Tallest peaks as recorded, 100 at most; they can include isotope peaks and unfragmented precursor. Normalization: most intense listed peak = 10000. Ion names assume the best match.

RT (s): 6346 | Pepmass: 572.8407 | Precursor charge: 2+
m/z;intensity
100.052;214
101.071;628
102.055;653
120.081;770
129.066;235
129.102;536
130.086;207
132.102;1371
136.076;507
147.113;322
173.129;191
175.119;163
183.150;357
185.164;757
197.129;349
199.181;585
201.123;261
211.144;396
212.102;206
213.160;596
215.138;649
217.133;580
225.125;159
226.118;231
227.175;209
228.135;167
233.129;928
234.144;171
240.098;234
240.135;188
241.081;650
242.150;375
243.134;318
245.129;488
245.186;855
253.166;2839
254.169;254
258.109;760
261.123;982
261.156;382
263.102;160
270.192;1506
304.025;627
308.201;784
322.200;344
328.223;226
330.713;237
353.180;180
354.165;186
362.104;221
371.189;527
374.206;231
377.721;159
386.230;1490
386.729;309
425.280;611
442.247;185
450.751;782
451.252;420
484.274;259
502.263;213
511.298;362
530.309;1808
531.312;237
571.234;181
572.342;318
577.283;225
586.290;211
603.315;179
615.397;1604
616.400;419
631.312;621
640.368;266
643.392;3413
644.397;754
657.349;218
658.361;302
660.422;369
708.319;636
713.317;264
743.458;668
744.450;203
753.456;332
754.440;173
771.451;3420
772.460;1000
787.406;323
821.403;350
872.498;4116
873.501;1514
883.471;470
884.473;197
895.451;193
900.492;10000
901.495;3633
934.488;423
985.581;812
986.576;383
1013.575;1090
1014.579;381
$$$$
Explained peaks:
132.102 y(1)
245.186 y(2)
270.192 b(2)
530.309 b(4)
643.392 b(5)
322.200 b(5)^2
771.451 b(6)
386.230 b(6)^2
900.492 b(7)
450.751 b(7)^2
1013.575 b(8)
227.175 y(2)-18
484.274 y(4)-18
253.166 b(2)-17
883.471 b(7)-17
615.397 a(5)
743.458 a(6)
872.498 a(7)
985.581 a(8)
215.138 internal EL-28
225.125 internal EL-18
233.129 internal PY-28
240.098 internal QE-18
242.150 internal IQ
243.134 internal EL
258.109 internal QE
261.123 internal PY
374.206 internal PYI
502.263 internal PYIQ
631.312 internal PYIQE
101.071 imm. Q
102.055 imm. E
136.076 imm. Y
254.169 b(2)-17 13C
386.729 b(6)^2 13C
451.252 b(7)^2 13C
531.312 b(4) 13C
616.400 a(5) 13C
644.397 b(5) 13C
772.460 b(6) 13C
873.501 a(7) 13C
884.473 b(7)-17 13C
901.495 b(7) 13C
986.576 a(8) 13C
1014.579 b(8) 13C
Peptide call: LRPYIQELL 0.99
Modified residues: none; Molecular formula: C54H89N13O14; Mass error: +1.4 ppm; Explained intensity: 74%; Source protein: ATP-dependent dethiobiotin synthetase BioD (bioD, A0AAI8QI68); Residues: 200-208
Probable second peptide in the scan: VLLIMDDLSK, 2+, precursor 573.83. Ions: y(1) 147.113, b(2) 213.160, y(2) 234.144, y(5) 577.283, y(6) 708.319, y(7) 821.403, y(8) 934.488

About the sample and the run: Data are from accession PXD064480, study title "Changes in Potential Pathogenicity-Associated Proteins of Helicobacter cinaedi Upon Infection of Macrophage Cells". The sample was obtained from Helicobacter cinaedi CCUG 18818 = ATCC BAA-847. Sample conditions: strain: ATCC BAA-847. Digested with trypsin. The instrument was Q Exactive HF.